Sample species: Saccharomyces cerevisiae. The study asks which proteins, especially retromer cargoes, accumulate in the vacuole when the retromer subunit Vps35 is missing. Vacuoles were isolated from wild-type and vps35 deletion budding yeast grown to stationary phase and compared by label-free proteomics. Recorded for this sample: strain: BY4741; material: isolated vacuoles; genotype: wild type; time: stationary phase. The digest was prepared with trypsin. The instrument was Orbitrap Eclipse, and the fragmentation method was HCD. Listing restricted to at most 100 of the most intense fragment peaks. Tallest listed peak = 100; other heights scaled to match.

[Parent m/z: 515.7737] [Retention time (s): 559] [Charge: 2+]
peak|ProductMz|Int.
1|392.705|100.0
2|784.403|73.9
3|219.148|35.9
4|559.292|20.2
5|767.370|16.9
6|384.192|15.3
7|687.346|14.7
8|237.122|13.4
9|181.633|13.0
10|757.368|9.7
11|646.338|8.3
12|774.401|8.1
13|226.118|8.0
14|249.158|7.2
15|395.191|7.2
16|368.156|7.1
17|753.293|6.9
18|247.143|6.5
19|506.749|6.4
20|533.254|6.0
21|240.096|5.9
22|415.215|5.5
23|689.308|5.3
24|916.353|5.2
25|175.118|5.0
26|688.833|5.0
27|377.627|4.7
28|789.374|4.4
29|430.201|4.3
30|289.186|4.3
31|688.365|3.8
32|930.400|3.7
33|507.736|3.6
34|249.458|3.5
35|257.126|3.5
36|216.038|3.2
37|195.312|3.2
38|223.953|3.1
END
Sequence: FVPQQQQR [98%]
Theoretical neutral mass: 1029.5356 Da; Cleavages seen: 4 of 7; Source protein: Endopolyphosphatase (PPN1, Q04119); Taxon: Saccharomyces cerevisiae; Residues whose order the peaks leave open: F1-V2
Peak annotations: y6++ = 392.71, y6+ = 784.40, a2+ = 219.15, y4+ = 559.29, y6-NH3+ = 767.37, y6-NH3++ = 384.19, y5+ = 687.35, internal PQ = 226.12, b2+ = 247.14, y1+ = 175.12, internal QQ = 257.13